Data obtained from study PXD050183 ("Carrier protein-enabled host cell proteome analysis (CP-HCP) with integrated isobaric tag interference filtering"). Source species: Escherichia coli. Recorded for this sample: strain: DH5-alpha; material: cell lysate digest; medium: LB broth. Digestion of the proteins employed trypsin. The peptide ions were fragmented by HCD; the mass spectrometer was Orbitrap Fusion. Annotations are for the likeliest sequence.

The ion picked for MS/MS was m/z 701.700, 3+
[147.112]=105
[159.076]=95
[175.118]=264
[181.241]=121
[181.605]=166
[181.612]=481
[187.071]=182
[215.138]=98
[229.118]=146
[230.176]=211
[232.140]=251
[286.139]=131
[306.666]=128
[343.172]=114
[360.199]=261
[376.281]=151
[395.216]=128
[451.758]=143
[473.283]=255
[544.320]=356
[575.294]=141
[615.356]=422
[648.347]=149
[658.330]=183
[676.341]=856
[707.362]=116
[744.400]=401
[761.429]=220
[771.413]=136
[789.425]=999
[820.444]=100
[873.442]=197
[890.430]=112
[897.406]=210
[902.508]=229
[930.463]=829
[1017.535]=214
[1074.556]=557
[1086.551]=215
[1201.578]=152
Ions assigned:
159.076,int GE-CO
175.118,y1
187.071,int GE
215.138,int TI
229.118,int ID
232.140,y2
286.139,int IDG
343.172,y3-NH3
360.199,y3
473.283,y4
544.320,y5
615.356,y6
658.330,b4-H2O
676.341,b4
744.400,y7
771.413,b5-H2O
789.425,b5
873.442,y8
902.508,b6
930.463,y9
1017.535,b7
1074.556,b8
1086.551,y11
1201.578,y12
Proposed sequence: (tmt)-DT(fo)TTIIDGVGEEAAIQGR
Confidence: 40%
Alternatives: (tmt)-DTT(fo)TIIDGVGEEAAIQGR (prob. 40%); (tmt)-DTTT(fo)IIDGVGEEAAIQGR (prob. 5%)
Positional isomers that this scan does not fully resolve.
Source protein: Chaperonin GroEL (groEL, P0A6F7); Organism: Escherichia coli; Measured neutral mass: 2102.078 Da